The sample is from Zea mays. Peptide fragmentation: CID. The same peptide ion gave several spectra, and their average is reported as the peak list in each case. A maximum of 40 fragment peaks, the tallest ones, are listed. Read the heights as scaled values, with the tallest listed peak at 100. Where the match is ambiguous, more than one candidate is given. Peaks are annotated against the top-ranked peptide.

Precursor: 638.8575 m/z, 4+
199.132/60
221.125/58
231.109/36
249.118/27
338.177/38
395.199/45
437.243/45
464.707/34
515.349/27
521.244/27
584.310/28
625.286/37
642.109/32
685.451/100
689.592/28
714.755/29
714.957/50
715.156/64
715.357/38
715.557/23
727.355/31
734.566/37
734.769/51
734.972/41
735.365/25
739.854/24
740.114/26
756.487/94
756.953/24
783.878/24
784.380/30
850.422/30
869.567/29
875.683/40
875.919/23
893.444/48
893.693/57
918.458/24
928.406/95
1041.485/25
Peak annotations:
m/z 685.451: y7
m/z 928.406: b8
m/z 756.487: y8
m/z 437.243: b4
m/z 338.177: b3
m/z 464.707: b8 2+
m/z 784.380: b15-H2O 2+ M+1
m/z 869.567: y9
m/z 584.310: b5
m/z 521.244: b9 2+
m/z 515.349: y5
m/z 1041.485: b9
m/z 783.878: b15-H2O 2+
Candidates:
1) SHLVFNDDIQGTASVVLAGLLAALK | fairly confident
Molecular formula: C115H190N30O35
Calculated monoisotopic mass: 2551.4010 Da
Matched intensity: 37%